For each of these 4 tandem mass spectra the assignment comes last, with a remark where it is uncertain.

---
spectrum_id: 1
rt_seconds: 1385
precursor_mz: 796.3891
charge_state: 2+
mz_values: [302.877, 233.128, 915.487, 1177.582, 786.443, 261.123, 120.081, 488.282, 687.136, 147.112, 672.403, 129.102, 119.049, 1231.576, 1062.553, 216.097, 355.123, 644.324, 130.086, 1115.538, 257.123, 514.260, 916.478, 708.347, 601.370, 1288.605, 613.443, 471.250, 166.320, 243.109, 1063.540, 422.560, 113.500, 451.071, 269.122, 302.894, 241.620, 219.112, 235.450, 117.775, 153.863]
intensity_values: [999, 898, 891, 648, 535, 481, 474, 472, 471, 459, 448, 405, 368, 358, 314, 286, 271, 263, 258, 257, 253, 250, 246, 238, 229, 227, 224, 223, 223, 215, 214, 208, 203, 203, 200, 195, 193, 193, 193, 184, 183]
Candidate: ASQQDFENALNQVK (secure)
Molecular formula: C67H106N20O25
Theoretical neutral mass: 1590.7638 Da
Error: -0.1 ppm
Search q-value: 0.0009
Source protein: Enoyl-CoA delta isomerase 2 (Eci2, Q9WUR2)
Precursor neutral mass: 1590.764 Da
Residues whose order the peaks leave open: A1-Q4, N11-V13
Peak identities: 120.08: F immonium, 129.10: y1-H2O, 130.09: y1-NH3, 147.11: y1, 216.10: int(SQ), 243.11: int(NQ), 257.12: int(QQ), 269.12: b3-H2O, 471.25: y4-NH3, 488.28: y4, 601.37: y5, 644.32: y11-H2O 2+, 672.40: y6, 708.35: y12-H2O 2+, 786.44: y7, 915.49: y8, 1062.55: y9, 1177.58: y10, 1288.61: y11-NH3

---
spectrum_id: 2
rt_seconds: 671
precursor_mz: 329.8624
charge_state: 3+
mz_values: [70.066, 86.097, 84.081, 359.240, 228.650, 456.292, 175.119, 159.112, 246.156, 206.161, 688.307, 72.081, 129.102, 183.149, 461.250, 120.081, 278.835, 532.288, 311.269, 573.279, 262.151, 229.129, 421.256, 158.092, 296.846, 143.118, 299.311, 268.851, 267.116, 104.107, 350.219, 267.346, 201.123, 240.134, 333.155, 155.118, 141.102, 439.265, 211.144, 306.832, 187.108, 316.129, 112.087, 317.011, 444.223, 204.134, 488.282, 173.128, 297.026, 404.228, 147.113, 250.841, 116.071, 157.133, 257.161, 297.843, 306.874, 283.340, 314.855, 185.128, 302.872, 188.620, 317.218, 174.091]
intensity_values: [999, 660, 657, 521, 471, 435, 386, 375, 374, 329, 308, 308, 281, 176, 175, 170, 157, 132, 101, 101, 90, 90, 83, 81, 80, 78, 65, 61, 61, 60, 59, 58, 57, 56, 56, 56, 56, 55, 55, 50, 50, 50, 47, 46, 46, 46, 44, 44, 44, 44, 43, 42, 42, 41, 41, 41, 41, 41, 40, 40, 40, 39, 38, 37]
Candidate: KQFGAPLAR (secure)
Molecular formula: C45H74N14O11
Theoretical neutral mass: 986.5661 Da
Error: -0.8 ppm
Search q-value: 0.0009
Source protein: Isobutyryl-CoA dehydrogenase, mitochondrial (Acad8, Q9D7B6)
Precursor neutral mass: 986.565 Da
Residues whose order the peaks leave open: K1-Q2
Peak identities: 70.07: P immonium, 84.08: K-NH3 immonium, 86.10: L/I immonium, 112.09: R-NH3 immonium, 120.08: b2-H2O 2+, 157.13: int(LA-CO), 158.09: y1-NH3, 175.12: y1, 183.15: int(PL-CO), 185.13: int(LA), 211.14: int(PL), 228.65: y4 2+, 229.13: y2-NH3, 240.13: b2-NH3, 246.16: y2, 257.16: b2, 333.16: int(QFG), 359.24: y3, 404.23: b3, 439.27: y4-NH3, 444.22: b4-NH3, 456.29: y4, 461.25: b4, 532.29: b5

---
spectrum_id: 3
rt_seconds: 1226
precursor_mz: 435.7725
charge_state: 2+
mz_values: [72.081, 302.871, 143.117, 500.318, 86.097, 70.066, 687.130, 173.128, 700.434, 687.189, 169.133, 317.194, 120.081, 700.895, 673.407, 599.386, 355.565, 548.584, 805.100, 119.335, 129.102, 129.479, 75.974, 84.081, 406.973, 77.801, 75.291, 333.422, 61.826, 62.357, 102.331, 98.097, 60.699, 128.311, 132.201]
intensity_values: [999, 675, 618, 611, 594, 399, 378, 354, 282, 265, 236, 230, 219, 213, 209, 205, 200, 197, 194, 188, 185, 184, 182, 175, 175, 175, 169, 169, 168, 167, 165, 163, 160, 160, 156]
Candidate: no confident match
Precursor neutral mass: 869.530 Da

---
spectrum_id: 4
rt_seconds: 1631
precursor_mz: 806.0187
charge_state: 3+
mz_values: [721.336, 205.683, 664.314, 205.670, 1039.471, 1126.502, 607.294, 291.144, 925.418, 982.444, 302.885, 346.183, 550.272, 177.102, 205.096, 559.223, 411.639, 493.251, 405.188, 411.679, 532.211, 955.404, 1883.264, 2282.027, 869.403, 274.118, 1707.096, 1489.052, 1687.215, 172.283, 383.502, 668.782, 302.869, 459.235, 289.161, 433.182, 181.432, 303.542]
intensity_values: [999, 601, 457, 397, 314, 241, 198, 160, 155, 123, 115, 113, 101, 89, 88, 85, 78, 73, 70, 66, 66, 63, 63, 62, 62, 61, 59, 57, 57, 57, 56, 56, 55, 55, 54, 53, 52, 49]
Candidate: unidentified
Precursor neutral mass: 2415.034 Da

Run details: Organism of origin: Mus musculus. Peptides were produced with trypsin as the protease. Measured on Q Exactive (HCD).